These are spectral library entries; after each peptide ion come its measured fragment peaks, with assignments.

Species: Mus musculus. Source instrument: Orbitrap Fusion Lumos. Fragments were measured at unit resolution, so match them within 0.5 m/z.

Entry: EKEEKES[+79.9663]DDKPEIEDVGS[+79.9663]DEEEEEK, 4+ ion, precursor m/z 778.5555
<peaks>
1. 129.10; I=61 y1-H2O
2. 130.10; I=15
3. 136.04; I=22
4. 147.05; I=16 y1
5. 187.10; I=13
6. 199.14; I=14
7. 227.14; I=35
8. 240.16; I=35 b2-H2O
9. 241.13; I=19
10. 242.10; I=17
11. 247.11; I=64
12. 258.14; I=28 b2
13. 259.11; I=17
14. 276.19; I=20 y2
15. 340.16; I=17
16. 369.26; I=16 b3-H2O
17. 387.23; I=28
18. 388.18; I=15
19. 405.22; I=11 y3
20. 470.29; I=12
21. 498.36; I=16
22. 499.11; I=17
23. 500.12; I=11
24. 508.14; I=18
25. 516.45; I=16
26. 517.27; I=39 y9-H3PO4++ or y4-NH3
27. 517.91; I=28
28. 531.35; I=11
29. 534.27; I=26 y4
30. 566.48; I=13
31. 584.30; I=18
32. 585.23; I=17
33. 589.51; I=17
34. 622.16; I=22
35. 628.18; I=11
36. 640.91; I=11
37. 645.39; I=14
38. 647.31; I=10
39. 663.32; I=29 y5
40. 686.34; I=20
41. 687.34; I=12
42. 696.08; I=14
43. 704.77; I=15
44. 712.37; I=11
45. 755.37; I=11 b6-H2O
46. 756.47; I=11
47. 761.50; I=20
48. 774.33; I=15
49. 792.32; I=26 y6
50. 883.63; I=35 b14++
51. 884.56; I=15
52. 892.65; I=29 b15-H3PO4++
53. 893.61; I=14
54. 924.58; I=11
55. 933.20; I=19
56. 941.71; I=15 b15++
57. 976.48; I=14 y8-H3PO4
58. 1033.43; I=100 y9-H3PO4
59. 1034.39; I=53 y9-H3PO4 iso1
60. 1035.48; I=14
61. 1054.38; I=12
62. 1132.50; I=13 y10-H3PO4
63. 1211.55; I=14
64. 1247.54; I=12 y11-H3PO4
</peaks>
Est. probability: 99%

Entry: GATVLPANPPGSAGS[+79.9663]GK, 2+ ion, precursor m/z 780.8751
<peaks>
1. 129.10; I=23 b2
2. 130.13; I=11
3. 136.05; I=100
4. 141.11; I=11
5. 147.14; I=17 y1
6. 151.99; I=54
7. 169.10; I=25
8. 173.12; I=16
9. 175.15; I=15
10. 183.08; I=12
11. 185.09; I=14
12. 187.15; I=11 y2-NH3
13. 212.15; I=44 b3-H2O
14. 213.14; I=20
15. 215.12; I=16
16. 227.12; I=13
17. 228.22; I=12
18. 230.18; I=42 b3
19. 245.09; I=13
20. 258.07; I=14
21. 272.22; I=15
22. 283.13; I=44
23. 284.08; I=16
24. 311.15; I=53 b4-H2O
25. 312.09; I=25
26. 325.17; I=18
27. 329.19; I=29 b4
28. 330.15; I=18
29. 344.12; I=11
30. 348.04; I=21
31. 351.21; I=13
32. 354.21; I=12
33. 370.30; I=16
34. 371.18; I=15 y3
35. 372.22; I=12
36. 373.19; I=15
37. 396.21; I=15
38. 410.14; I=13 y4-H2O
39. 414.24; I=15 a5
40. 428.14; I=19 y4
41. 434.20; I=13
42. 462.28; I=17
43. 480.32; I=11
44. 524.24; I=12
45. 527.22; I=13
46. 545.18; I=12
47. 611.24; I=13
48. 642.32; I=25 y8-H3PO4
49. 643.25; I=12 y7
50. 683.37; I=18
51. 692.37; I=13
52. 701.38; I=14
53. 721.37; I=16
54. 722.33; I=12
55. 739.35; I=99 y9-H3PO4
56. 740.39; I=55
57. 741.41; I=13
58. 757.36; I=11
59. 837.39; I=28 y9
60. 853.52; I=14 y10-H3PO4
61. 854.44; I=11
62. 1004.47; I=13 y11-H2O
63. 1021.52; I=43 y12-H3PO4
64. 1022.54; I=35
</peaks>
Est. probability: 90%
Runners-up: GATVLPANPPGS[+79.9663]AGSGK 10%

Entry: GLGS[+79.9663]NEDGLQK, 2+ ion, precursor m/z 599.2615
<peaks>
1. 128.04; I=11
2. 129.11; I=19 y1-H2O
3. 130.10; I=9
4. 136.13; I=100
5. 137.07; I=9
6. 143.12; I=29 a2
7. 147.07; I=13 y1
8. 152.04; I=27
9. 158.08; I=6
10. 171.18; I=7 b2
11. 175.09; I=10
12. 185.15; I=5
13. 226.08; I=4
14. 227.11; I=5
15. 239.18; I=5
16. 240.10; I=4
17. 241.03; I=5
18. 242.17; I=6
19. 250.04; I=7
20. 257.19; I=7 y2-H2O
21. 258.15; I=8 y2-NH3
22. 272.22; I=7
23. 275.15; I=6 y2
24. 276.14; I=6
25. 284.11; I=4
26. 312.11; I=29
27. 313.10; I=6
28. 330.03; I=13
29. 348.05; I=10
30. 353.23; I=5
31. 369.16; I=8
32. 370.17; I=4
33. 371.29; I=5 y3-NH3
34. 387.28; I=7
35. 388.21; I=5
36. 391.08; I=4
37. 394.23; I=5
38. 405.19; I=4
39. 426.23; I=4
40. 428.02; I=5
41. 435.28; I=5
42. 445.27; I=8 y4
43. 446.33; I=4
44. 456.90; I=7
45. 465.28; I=10 y9-H3PO4++
46. 485.06; I=8
47. 488.07; I=4
48. 500.31; I=4
49. 501.28; I=6
50. 502.24; I=4
51. 522.16; I=5
52. 524.17; I=4
53. 533.05; I=5
54. 542.24; I=5 y5-H2O
55. 550.67; I=6
56. 560.20; I=8 y5
57. 564.16; I=4
58. 581.16; I=7
59. 582.21; I=4
60. 615.38; I=7
61. 631.32; I=8
62. 729.48; I=4
63. 929.44; I=12 y9-H3PO4
64. 930.39; I=7 y9-H3PO4 iso1
</peaks>
Est. probability: 99%